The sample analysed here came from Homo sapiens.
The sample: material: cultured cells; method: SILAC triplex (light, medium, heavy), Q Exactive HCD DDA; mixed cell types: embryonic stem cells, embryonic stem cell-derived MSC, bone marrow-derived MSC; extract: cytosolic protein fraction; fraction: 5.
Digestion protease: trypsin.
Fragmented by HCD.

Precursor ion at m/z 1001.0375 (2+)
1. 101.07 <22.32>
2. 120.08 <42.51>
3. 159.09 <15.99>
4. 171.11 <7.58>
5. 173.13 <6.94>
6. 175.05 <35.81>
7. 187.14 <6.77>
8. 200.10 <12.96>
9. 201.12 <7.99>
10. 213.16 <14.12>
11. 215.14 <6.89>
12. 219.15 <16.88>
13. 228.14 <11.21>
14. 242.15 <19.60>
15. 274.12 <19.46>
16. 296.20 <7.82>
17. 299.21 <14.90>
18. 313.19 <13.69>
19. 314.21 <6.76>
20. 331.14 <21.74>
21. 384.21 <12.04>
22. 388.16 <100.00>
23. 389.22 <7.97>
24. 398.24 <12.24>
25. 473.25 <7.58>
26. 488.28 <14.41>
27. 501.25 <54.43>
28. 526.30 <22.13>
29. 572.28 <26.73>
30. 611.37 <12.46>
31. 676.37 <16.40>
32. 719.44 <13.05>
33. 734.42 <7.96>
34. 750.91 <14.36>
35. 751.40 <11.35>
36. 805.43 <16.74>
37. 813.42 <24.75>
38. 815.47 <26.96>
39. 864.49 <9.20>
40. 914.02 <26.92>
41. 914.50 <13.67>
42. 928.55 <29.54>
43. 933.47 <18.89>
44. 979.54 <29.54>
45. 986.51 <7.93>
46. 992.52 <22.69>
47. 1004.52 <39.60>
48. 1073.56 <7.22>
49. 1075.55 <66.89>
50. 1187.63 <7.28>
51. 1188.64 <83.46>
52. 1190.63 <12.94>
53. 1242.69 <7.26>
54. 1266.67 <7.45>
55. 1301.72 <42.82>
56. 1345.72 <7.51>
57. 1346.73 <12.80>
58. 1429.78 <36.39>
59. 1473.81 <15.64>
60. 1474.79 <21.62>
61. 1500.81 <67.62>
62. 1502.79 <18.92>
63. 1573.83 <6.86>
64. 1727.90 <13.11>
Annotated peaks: 676.37 is y5 | 805.43 is y6 | 933.47 is y7 | 1004.52 is y8 | 1075.55 is y9 | 1188.64 is y10 | 1301.72 is y11 | 1429.78 is y12 | 1500.81 is y13 | 750.91 is y13++ | 864.49 is y16++ | 914.02 is y17++ | 175.05 is b1 | 274.12 is b2 | 331.14 is b3 | 388.16 is b4 | 501.25 is b5 | 572.28 is b6 | 813.42 is b8 | 986.51 is y8-H2O | 979.54 is b10-H2O | 473.25 is a5 | 992.52 is prec-NH3++ | 171.11 is internal-GI | 200.10 is internal-AQ | 228.14 is internal-GGI | 242.15 is internal-QI | 313.19 is internal-IAQ | 101.07 is immonium Q
Plausible peptides:
- (carb)-MVGGIAQIIAAQEEMLRK	almost certain, 99%
Elemental formula: C85H149N25O26S2
Intensity explained: 65%
Bonds covered: 13 of 17
Protein: Talin-1 (TLN1, Q9Y490)
Protein positions: 2494-2511
Species: Homo sapiens